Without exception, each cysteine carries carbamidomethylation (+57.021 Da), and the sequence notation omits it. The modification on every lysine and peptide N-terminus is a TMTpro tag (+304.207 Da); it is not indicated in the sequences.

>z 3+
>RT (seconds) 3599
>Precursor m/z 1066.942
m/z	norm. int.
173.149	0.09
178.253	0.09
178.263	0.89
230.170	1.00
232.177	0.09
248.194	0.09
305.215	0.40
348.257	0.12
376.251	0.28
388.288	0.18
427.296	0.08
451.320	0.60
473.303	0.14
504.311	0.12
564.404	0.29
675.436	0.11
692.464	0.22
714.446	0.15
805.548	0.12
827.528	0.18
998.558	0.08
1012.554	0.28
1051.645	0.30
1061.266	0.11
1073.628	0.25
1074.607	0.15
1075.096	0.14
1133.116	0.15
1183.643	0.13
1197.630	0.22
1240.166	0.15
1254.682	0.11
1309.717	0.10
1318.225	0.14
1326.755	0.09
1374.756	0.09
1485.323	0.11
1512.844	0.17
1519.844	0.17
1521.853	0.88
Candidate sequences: {"AQKDEEKMEIQEIQLK with a sodium ion in place of a proton (+21.982 Da) (unlocalised)": "90%"}
Protein match: Tropomyosin alpha-1 chain (Tpm1, P58771); Measured neutral mass: 3197.804 Da
Ions assigned:
mz,ion
451.320,y1
305.215,intact tag
1051.645,b4
564.404,y2
376.251,b1
1012.554,b9^2
692.464,y3
1197.630,b12^2
1074.607,y12^2
1133.116,b11^2
1318.225,b14^2
348.257,a1
805.548,y4
504.311,b2
1061.266,prec-NH3^3
675.436,y3-NH3
1309.717,b6
1374.756,b15^2
1326.755,y8

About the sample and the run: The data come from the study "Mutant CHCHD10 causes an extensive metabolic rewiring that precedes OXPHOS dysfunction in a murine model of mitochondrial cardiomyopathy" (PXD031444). The sample comes from Mus musculus. Sample conditions: material: heart. Enzyme used for proteolysis: trypsin. Instrument used: Orbitrap Fusion Lumos. Fragmentation used: HCD.